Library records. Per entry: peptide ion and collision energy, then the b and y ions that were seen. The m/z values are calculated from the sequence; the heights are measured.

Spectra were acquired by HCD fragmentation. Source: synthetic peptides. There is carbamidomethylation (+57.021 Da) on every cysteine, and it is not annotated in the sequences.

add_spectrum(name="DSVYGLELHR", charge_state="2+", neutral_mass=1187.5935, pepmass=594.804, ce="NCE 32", mz=[986.542, 887.473, 724.410, 667.389, 554.305, 537.291, 522.219, 493.775, 465.198, 444.240, 425.262, 362.709, 334.198, 312.178, 302.135, 203.066, 175.119], intensity=[8, 100, 95, 15, 22, 4, 2, 8, 1, 29, 13, 5, 2, 8, 17, 17, 12], annotation=["y8", "y7", "y6", "y5", "y4", "y9++", "b5", "y8++", "b4", "y7++", "y3", "y6++", "y5++", "y2", "b3", "b2", "y1"])

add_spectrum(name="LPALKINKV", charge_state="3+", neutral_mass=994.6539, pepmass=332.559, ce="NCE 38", mz=[785.524, 750.487, 714.487, 601.403, 523.360, 473.308, 393.266, 360.224, 357.747, 301.205, 282.181, 246.181, 237.158, 211.144, 118.086], intensity=[10, 7, 10, 48, 24, 45, 7, 93, 3, 10, 90, 100, 7, 14, 34], annotation=["y7", "b7", "y6", "y5", "b5", "y4", "y7++", "y3", "y6++", "y5++", "b3", "y2", "y4++", "b2", "y1"])

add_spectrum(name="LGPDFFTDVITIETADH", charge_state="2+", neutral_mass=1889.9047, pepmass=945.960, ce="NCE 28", mz=[1720.807, 1623.754, 1508.727, 1361.658, 1319.688, 1214.590, 1206.604, 1113.542, 1105.556, 998.515, 992.472, 899.447, 893.404, 889.418, 860.907, 786.363, 778.377, 754.867, 685.315, 677.329, 572.231, 530.261, 443.188, 383.193, 342.141, 271.104, 268.166, 171.113, 156.077], intensity=[2, 8, 20, 73, 2, 99, 5, 51, 8, 33, 18, 80, 12, 15, 37, 100, 7, 1, 37, 26, 82, 44, 69, 49, 33, 51, 5, 6, 80], annotation=["y15", "y14", "y13", "y12", "b12", "y11", "b11", "y10", "b10", "y9", "b9", "y8", "b8", "y16++", "y15++", "y7", "b7", "y13++", "y6", "b6", "y5", "b5", "y4", "b4", "y3", "y2", "b3", "b2", "y1"])

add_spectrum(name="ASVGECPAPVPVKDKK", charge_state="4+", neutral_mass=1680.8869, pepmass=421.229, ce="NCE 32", mz=[1078.662, 981.609, 910.572, 813.519, 714.451, 712.882, 617.398, 604.240, 539.835, 518.330, 491.308, 455.790, 444.209, 390.235, 360.225, 357.729, 315.166, 275.208, 258.145, 159.076, 147.113], intensity=[2, 2, 23, 5, 100, 2, 4, 13, 8, 12, 4, 21, 8, 9, 4, 29, 7, 20, 4, 10, 11], annotation=["y10", "y9", "y8", "y7", "y6", "y13++", "y5", "b6", "y10++", "y4", "y9++", "y8++", "b5", "y3", "y10+++", "y6++", "b4", "y2", "b3", "b2", "y1"])

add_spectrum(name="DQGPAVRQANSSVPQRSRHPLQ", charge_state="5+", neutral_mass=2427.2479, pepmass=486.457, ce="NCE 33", mz=[788.919, 753.400, 737.405, 696.379, 677.703, 654.024, 652.863, 621.002, 609.347, 562.776, 559.812, 511.286, 494.272, 462.238, 373.544, 369.206, 357.213, 301.114, 260.160, 244.093, 147.076], intensity=[1, 5, 2, 11, 43, 15, 12, 7, 13, 2, 100, 1, 1, 2, 4, 2, 4, 4, 2, 19, 15], annotation=["y14++", "y13++", "y6", "y12++", "y18+++", "y17+++", "y11++", "y16+++", "y10++", "b11++", "y9++", "y8++", "y4", "b9++", "y9+++", "y6++", "y3", "b3", "y2", "b2", "y1"])

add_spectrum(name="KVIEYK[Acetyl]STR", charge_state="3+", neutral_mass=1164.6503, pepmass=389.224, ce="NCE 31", mz=[696.367, 633.361, 533.304, 470.297, 363.199, 348.687, 341.255, 276.167, 267.156, 228.171, 175.119], intensity=[4, 7, 27, 7, 100, 2, 10, 14, 4, 2, 22], annotation=["y5", "b5", "y4", "b4", "y3", "y5++", "b3", "y2", "y4++", "b2", "y1"])

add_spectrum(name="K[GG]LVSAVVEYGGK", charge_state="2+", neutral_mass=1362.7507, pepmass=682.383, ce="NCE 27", mz=[1217.652, 1160.631, 1121.620, 1103.609, 1008.536, 940.546, 909.468, 822.436, 811.504, 751.398, 712.435, 652.330, 613.367, 553.262, 542.330, 455.298, 424.219, 356.229, 261.156, 204.134, 147.113], intensity=[2, 2, 13, 4, 100, 6, 74, 16, 6, 13, 9, 16, 7, 14, 7, 52, 17, 31, 11, 3, 7], annotation=["b11", "b10", "y11", "b9", "y10", "b8", "y9", "y8", "b7", "y7", "b6", "y6", "b5", "y5", "b4", "b3", "y4", "b2", "y3", "y2", "y1"])

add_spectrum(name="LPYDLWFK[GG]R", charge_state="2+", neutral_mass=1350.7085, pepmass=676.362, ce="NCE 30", mz=[1238.632, 1141.579, 978.516, 863.489, 788.398, 750.405, 619.819, 602.318, 571.293, 564.325, 489.234, 432.248, 417.257, 374.207, 211.144, 175.119], intensity=[13, 48, 46, 28, 2, 48, 100, 5, 4, 28, 23, 1, 9, 4, 16, 8], annotation=["y8", "y7", "y6", "y5", "b6", "y4", "y8++", "b5", "y7++", "y3", "b4", "y5++", "y2", "b3", "b2", "y1"])

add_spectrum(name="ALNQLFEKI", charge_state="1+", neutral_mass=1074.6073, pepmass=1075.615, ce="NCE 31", mz=[687.382, 649.392, 540.314, 536.308, 427.230, 299.171, 260.197, 185.128], intensity=[28, 24, 60, 58, 100, 27, 37, 20], annotation=["b6", "y5", "b5", "y4", "b4", "b3", "y2", "b2"])